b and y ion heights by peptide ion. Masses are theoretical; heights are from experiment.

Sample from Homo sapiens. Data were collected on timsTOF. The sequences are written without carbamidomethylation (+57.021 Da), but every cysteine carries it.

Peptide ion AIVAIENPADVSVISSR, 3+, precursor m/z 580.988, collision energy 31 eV
```
284.197 [27] b(3)
349.183 [41] y(3)
355.234 [34] b(4)
462.267 [40] y(4)
468.318 [30] b(5)
515.780 [100] y(10)++
561.336 [27] y(5)
572.801 [63] y(11)++
597.361 [22] b(6)
648.367 [68] y(6)
711.404 [20] b(7)
747.436 [48] y(7)
862.463 [95] y(8)
879.493 [37] b(9)
933.500 [33] y(9)
1030.553 [28] y(10)
1093.589 [29] b(11)
1144.596 [17] y(11)
1273.638 [28] y(12)
```

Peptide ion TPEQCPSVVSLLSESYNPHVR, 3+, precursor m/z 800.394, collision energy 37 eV
```
199.108 [6] b(2)
254.653 [21] y(4)++
274.187 [13] y(2)
328.150 [24] b(3)
393.206 [18] y(6)++
411.246 [26] y(3)
436.722 [16] y(7)++
456.209 [9] b(4)
501.244 [14] y(8)++
508.299 [100] y(4)
544.760 [28] y(9)++
601.302 [28] y(10)++
616.240 [13] b(5)
622.342 [45] y(5)
657.844 [30] y(11)++
701.360 [13] y(12)++
713.292 [12] b(6)
750.894 [27] y(13)++
785.405 [56] y(6)
800.324 [27] b(7)
800.428 [15] y(14)++
872.437 [28] y(7)
892.471 [17] y(16)++
899.393 [39] b(8)
972.486 [12] y(17)++
998.461 [29] b(9)
1001.480 [49] y(8)
1036.515 [19] y(18)++
1063.497 [13] b(19)++
1085.493 [5] b(10)
1088.512 [53] y(9)
1101.036 [13] y(19)++
1113.031 [15] b(20)++
1149.563 [11] y(20)++
1198.577 [21] b(11)
1201.596 [8] y(10)
1311.661 [13] b(12)
1314.680 [11] y(11)
1398.693 [5] b(13)
1401.712 [12] y(12)
1500.781 [7] y(13)
```

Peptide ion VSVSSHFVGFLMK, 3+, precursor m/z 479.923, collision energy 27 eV
```
278.153 [50] y(2)
489.765 [75] y(8)++
533.281 [73] y(9)++
538.306 [62] y(4)
576.797 [49] y(10)++
595.327 [20] y(5)
626.331 [100] y(11)++
669.847 [60] y(12)++
694.396 [30] y(6)
744.367 [58] b(7)
841.464 [31] y(7)
978.523 [35] y(8)
1047.526 [44] b(10)
1065.555 [25] y(9)
1152.587 [73] y(10)
1160.610 [47] b(11)
```

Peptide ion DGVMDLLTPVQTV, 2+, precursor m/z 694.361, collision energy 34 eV
```
272.124 [56] b(3)
347.193 [58] y(3)
403.165 [77] b(4)
518.192 [57] b(5)
543.314 [100] y(5)
631.276 [52] b(6)
644.361 [73] y(6)
744.360 [100] b(7)
757.445 [40] y(7)
845.407 [76] b(8)
870.529 [90] y(8)
942.460 [35] b(9)
985.556 [19] y(9)
1116.597 [45] y(10)
```

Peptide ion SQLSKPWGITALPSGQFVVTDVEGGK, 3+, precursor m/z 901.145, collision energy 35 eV
```
390.198 [62] y(4)
544.309 [26] b(5)
549.801 [45] b(10)++
585.319 [100] b(11)++
641.362 [31] b(6)
641.861 [65] b(12)++
705.341 [39] y(7)
710.359 [28] y(14)++
733.904 [43] b(14)++
804.410 [40] y(8)
826.444 [60] b(16)++
827.441 [31] b(7)
899.978 [29] b(17)++
903.478 [98] y(9)
997.547 [26] b(9)
1031.036 [53] y(20)++
1049.570 [36] b(20)++
1050.547 [26] y(10)
1098.594 [22] b(10)
1143.610 [33] y(22)++
1156.618 [62] b(22)++
1169.631 [52] b(11)
1282.715 [34] b(12)
1419.711 [31] y(14)
```

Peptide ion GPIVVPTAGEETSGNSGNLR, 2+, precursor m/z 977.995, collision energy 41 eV
```
367.234 [54] b(4)
459.267 [43] y(4)
466.302 [100] b(5)
660.342 [35] y(6)
735.440 [32] b(8)
804.396 [26] y(8)
1220.550 [23] y(12)
1489.688 [25] y(15)
1588.756 [16] y(16)
```

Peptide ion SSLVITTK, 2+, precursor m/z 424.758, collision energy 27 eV
```
248.160 [21] y(2)
288.155 [29] b(3)
349.208 [58] y(3)
387.224 [7] b(4)
462.292 [85] y(4)
561.361 [61] y(5)
601.356 [27] b(6)
674.445 [100] y(6)
761.477 [68] y(7)
```

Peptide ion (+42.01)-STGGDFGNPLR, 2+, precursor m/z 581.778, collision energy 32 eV
```
231.098 [24] b(2)
288.119 [44] b(3)
345.140 [34] b(4)
385.256 [88] y(3)
460.167 [35] b(5)
499.299 [33] y(4)
556.320 [100] y(5)
664.257 [62] b(7)
703.389 [39] y(6)
818.416 [19] y(7)
875.437 [70] y(8)
932.458 [69] y(9)
1033.506 [20] y(10)
```

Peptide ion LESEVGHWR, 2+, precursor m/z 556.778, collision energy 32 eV
```
243.134 [41] b(2)
330.166 [56] b(3)
361.198 [18] y(2)
498.257 [72] y(3)
555.279 [100] y(4)
558.277 [35] b(5)
654.347 [38] y(5)
783.390 [39] y(6)
870.422 [71] y(7)
999.464 [65] y(8)
```

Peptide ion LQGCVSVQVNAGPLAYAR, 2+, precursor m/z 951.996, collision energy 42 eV
```
409.219 [24] y(3)
459.202 [51] b(4)
480.257 [60] y(4)
558.270 [55] b(5)
747.415 [100] y(7)
818.452 [73] y(8)
872.429 [25] b(8)
932.495 [42] y(9)
971.498 [22] b(9)
1159.622 [42] y(11)
```

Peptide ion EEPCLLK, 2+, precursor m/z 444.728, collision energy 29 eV
```
259.092 [19] b(2)
260.197 [16] y(2)
373.281 [38] y(3)
516.176 [12] b(4)
533.312 [46] y(4)
630.364 [100] y(5)
759.407 [13] y(6)
```

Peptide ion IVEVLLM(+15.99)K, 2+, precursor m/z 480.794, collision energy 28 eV
```
213.160 [46] b(2)
294.148 [38] y(2)
342.202 [44] b(3)
407.232 [48] y(3)
520.316 [92] y(4)
619.385 [36] y(5)
748.427 [100] y(6)
847.496 [74] y(7)
```